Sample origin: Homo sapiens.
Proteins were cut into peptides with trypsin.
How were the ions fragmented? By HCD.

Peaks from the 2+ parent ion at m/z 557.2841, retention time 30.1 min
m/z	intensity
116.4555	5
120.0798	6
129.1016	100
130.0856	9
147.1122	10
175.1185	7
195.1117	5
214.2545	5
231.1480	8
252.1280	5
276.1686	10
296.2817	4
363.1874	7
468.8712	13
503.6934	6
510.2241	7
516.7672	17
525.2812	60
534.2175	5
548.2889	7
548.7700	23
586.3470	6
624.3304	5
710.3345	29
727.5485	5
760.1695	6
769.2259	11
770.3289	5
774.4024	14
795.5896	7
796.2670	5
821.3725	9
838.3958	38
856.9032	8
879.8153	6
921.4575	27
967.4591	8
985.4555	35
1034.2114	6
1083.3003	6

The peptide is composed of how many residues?
Number of residues: 9.

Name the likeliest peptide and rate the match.
KFQSLM[Oxidation]SEK
Probability correct: 0.99

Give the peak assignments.
120.08 Imm-F, 129.10 y_1-H2O+, 130.09 y_1-NH3+, 147.11 y_1+, 276.17 b_2+, 363.19 y_3+, 510.22 y_4+, 525.28 precursor-CH4SO++, 548.29 precursor-H2O++, 548.77 precursor-NH3++, 710.33 y_6+, 774.40 y_7-CH4SO+, 821.37 b_7-NH3+, 838.40 y_7+, 967.46 b_8+, 985.46 y_8+